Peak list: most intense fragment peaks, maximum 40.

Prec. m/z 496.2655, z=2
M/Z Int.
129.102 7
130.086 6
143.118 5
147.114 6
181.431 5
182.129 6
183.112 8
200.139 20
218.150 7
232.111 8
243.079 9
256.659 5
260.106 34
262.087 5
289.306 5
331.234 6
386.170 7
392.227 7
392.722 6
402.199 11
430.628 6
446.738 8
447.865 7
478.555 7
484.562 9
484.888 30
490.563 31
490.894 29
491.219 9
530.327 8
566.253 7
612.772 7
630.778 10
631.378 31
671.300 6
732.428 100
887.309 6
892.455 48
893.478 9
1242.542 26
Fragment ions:
y1 +K	147.114
y2 +A	218.150
y3 +L	331.234
y5 +QA	530.327
y6 +T	631.378
y7 +T	732.428
y8 +C(+57.02)	892.455
b2 +VC(+57.02)	260.106
y1-H2O	129.102
y1-NH3	130.086
y2-H2O	200.139
a2	232.111
internal C(+57.02)T	262.087
internal TTQA	402.199
Interpretation: VC(+57.02)TTQALAK
Certainty: 99%
Chemical formula: C41H74N12O14S | Monoisotopic mass: 990.5168 Da | Mass error: -0.4 ppm | Explained intensity: 53% | Bonds covered: 7 of 8 | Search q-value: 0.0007 | Measured neutral mass: 990.516 Da | Order not shown by the fragments: Q5-A6

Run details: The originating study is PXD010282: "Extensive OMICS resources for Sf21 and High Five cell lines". Species in the dataset: Spodoptera frugiperda and Trichoplusia ni. Conditions of this sample: strain: High Five; material: cells; extract: tryptic peptides, high pH reversed-phase prefractionated; method: MaxQuant Andromeda peak list, HCD FTMS. Enzyme: trypsin. Where isotope peaks gave a fragment's charge, it was converted to its singly charged m/z.